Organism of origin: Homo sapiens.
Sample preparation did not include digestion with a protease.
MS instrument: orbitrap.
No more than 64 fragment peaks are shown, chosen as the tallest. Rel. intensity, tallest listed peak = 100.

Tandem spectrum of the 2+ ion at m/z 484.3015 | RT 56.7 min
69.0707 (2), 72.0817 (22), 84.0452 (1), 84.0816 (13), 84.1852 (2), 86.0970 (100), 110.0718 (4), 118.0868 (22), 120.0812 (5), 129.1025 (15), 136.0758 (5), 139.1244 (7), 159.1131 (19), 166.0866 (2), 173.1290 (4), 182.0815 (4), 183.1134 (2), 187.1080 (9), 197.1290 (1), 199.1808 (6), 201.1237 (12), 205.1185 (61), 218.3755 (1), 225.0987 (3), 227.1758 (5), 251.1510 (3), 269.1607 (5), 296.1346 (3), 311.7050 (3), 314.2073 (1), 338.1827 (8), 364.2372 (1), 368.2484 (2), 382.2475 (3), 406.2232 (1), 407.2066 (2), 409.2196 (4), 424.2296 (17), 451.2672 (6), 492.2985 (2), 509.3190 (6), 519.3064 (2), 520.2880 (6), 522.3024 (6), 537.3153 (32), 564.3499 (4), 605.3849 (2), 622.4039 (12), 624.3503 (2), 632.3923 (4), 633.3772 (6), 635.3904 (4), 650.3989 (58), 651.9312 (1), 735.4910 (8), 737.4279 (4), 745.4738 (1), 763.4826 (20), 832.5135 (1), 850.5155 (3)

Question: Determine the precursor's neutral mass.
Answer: Multiplying (m/z − 1.00728) by 2 gives a neutral mass of 966.588 Da.

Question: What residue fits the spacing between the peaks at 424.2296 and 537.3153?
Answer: Between the peaks lies a gap of 113.0857, matching leucine or isoleucine (L/I), for which the residue mass is 113.0841.

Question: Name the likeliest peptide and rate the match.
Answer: KASHILISV 99%

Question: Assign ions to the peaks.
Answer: 72.0817 is immonium V | 84.0816 is immonium K-NH3 | 86.0970 is immonium L/I | 110.0718 is immonium H | 118.0868 is y1 | 173.1290 is int. IS-CO | 183.1134 is b2-NH3 | 187.1080 is y2-H2O | 199.1808 is int. IL-CO | 201.1237 is int. IS | 205.1185 is y2 | 225.0987 is int. SH | 227.1758 is int. IL | 251.1510 is int. HI | 269.1607 is b5++ | 296.1346 is int. ASH | 314.2073 is int. LIS | 338.1827 is int. SHI | 364.2372 is int. HIL | 382.2475 is b7++ | 406.2232 is b4-H2O | 407.2066 is b4-NH3 | 409.2196 is int. ASHI | 424.2296 is b4 | 451.2672 is int. SHIL | 509.3190 is a5 | 519.3064 is b5-H2O | 520.2880 is b5-NH3 | 537.3153 is b5 | 622.4039 is a6 | 632.3923 is b6-H2O | 633.3772 is b6-NH3 | 650.3989 is b6 | 735.4910 is a7 | 745.4738 is b7-H2O | 763.4826 is b7 | 850.5155 is b8

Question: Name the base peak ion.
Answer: What appears at m/z 86.0970 is immonium L/I, namely the immonium ion of leucine or isoleucine.

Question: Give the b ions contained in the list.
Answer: b4, b5, b6, b7 and b8.

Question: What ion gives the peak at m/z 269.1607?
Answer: The peak at m/z 269.1607 is assigned to b5++, which represents the first 5 residues (KASHI), charge 2+.

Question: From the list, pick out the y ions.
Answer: y1 and y2.